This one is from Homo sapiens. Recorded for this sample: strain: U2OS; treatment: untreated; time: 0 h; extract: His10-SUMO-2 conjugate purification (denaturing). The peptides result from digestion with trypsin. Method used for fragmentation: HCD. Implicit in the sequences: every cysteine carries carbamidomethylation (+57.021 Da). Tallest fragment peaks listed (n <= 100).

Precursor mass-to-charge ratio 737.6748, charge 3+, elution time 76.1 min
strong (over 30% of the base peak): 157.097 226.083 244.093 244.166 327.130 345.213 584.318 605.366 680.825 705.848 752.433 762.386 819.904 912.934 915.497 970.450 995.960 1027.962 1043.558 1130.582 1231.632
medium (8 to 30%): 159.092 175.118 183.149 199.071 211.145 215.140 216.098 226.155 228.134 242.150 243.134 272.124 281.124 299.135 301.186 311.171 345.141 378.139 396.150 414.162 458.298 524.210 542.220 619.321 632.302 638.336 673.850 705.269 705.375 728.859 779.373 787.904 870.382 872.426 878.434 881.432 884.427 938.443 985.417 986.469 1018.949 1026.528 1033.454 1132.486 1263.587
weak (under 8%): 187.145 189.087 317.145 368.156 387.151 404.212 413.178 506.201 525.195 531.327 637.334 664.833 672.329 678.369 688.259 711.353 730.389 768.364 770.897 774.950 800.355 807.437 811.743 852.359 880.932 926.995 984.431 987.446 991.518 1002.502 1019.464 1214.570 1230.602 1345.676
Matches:
1. GVDDGEDIPREM(+15.99)LMGIYER [80%]
2. GVDDGEDIPREMLM(+15.99)GIYER [20%]
The site of the modification is ambiguous.
Protein: IQ motif and SEC7 domain-containing protein 1 (IQSEC1, Q6DN90) | Protein's organism: Homo sapiens | Precursor neutral mass: 2210.003 Da
Peak labels under the best match: b2+ (157.097), y1+ (175.118), b3+ (272.124), b4+ (387.151), y5-H2O+ (619.321), y5+ (637.334), y11-CH4SO++ (673.850), y11++ (705.848), y12-CH4SO++ (730.389), y12++ (762.386), y6+ (768.364), y13-CH4SO++ (787.904), y13++ (819.904), y15-CH4SO++ (880.932), y14++ (884.427), y15++ (912.934), y16-CH4SO++ (938.443), y16++ (970.450), y17-CH4SO++ (995.960), b18++ (1018.949), y17++ (1027.962)